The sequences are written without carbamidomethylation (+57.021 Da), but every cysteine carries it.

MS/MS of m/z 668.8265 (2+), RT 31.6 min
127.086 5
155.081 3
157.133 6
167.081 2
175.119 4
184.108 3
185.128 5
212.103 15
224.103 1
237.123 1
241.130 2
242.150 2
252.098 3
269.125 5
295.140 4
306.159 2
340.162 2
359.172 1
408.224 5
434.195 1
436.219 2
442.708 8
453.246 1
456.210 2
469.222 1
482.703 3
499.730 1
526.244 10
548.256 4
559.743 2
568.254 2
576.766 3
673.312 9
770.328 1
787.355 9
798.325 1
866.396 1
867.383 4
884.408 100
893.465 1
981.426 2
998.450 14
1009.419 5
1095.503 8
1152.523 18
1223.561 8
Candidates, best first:
* IAGPNPNFGYMR	0.99
Modified residues: none; Molecular formula: C60H89N17O16S; Monoisotopic mass: 1335.6394 Da; Matched intensity: 88%; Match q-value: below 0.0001; Source protein: Protein tas (Fjoh_0830, A5FLP8); Protein's organism: Flavobacterium johnsoniae; Precursor neutral mass: 1335.638 Da; Order taken from the database: none
Fragment annotation: 127.086 -> internal GP-CO, 155.081 -> internal GP, 157.133 -> a_2, 175.119 -> y_1, 184.108 -> internal PN-CO, 185.128 -> b_2, 212.103 -> internal PN, 242.150 -> b_3, 269.125 -> internal GPN, 306.159 -> y_2, 340.162 -> internal AGPN, 359.172 -> internal PNF, 434.195 -> y_7-NH3++, 436.219 -> b_5-NH3, 442.708 -> y_7++, 453.246 -> b_5, 469.222 -> y_3, 499.730 -> y_8++, 526.244 -> y_4, 548.256 -> y_9++, 568.254 -> y_10-NH3++, 576.766 -> y_10++, 673.312 -> y_5, 770.328 -> y_6-NH3, 787.355 -> y_6, 867.383 -> y_7-NH3, 884.408 -> y_7, 981.426 -> y_8-NH3, 998.450 -> y_8, 1095.503 -> y_9, 1152.523 -> y_10, 1223.561 -> y_11

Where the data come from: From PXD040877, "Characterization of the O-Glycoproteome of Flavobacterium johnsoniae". Sample source (organism): Flavobacterium johnsoniae UW101. Sample conditions: strain: UW101; extract: SDS-PAGE gel bands, trypsin digest. Protease: trypsin. MS instrument: Orbitrap Fusion Lumos.